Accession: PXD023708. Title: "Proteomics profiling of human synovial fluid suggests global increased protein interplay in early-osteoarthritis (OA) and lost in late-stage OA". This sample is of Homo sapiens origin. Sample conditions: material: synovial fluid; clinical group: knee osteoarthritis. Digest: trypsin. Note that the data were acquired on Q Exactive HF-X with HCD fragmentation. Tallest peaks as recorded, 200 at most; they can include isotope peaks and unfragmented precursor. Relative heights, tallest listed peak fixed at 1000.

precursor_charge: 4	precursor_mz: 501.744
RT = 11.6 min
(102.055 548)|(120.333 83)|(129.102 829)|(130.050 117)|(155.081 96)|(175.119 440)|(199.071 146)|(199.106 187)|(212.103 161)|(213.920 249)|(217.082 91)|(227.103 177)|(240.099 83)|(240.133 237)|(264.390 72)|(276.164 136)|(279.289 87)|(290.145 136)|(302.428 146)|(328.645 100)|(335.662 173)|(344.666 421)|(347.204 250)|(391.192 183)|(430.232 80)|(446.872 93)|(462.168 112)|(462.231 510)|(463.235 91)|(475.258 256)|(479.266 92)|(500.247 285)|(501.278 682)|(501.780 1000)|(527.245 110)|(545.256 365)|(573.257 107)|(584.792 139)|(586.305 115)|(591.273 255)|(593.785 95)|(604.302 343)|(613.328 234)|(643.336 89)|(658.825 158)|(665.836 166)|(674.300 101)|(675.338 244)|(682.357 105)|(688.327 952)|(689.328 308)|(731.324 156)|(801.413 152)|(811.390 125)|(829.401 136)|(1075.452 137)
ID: KATEDEGSEQKIPEATN(+0.98)R [almost certain, 99%]
Mods: deamidation on N17; Elemental formula: C81H134N24O35; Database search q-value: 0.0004; From protein: Antithrombin-III (SERPINC1, P01008); Location: 61-78; Organism: Homo sapiens
Peak assignments: 102.055: immonium E, 175.119: y1, 199.071: int. SE-H2O, 199.106: int. PE-CO, 217.082: int. SE, 227.103: int. PE, 290.145: y2, 328.645: b6-H2O^2, 335.662: y6-H2O^2, 344.666: y6^2, 391.192: y3, 430.232: b4, 462.231: y4, 463.235: y4 isotope, 527.245: b5-H2O, 545.256: b5, 573.257: y5-H2O, 591.273: y5, 658.825: b12^2, 665.836: y12^2, 674.300: b6, 688.327: y6, 689.328: y6 isotope, 731.324: b7, 801.413: y7, 1075.452: b10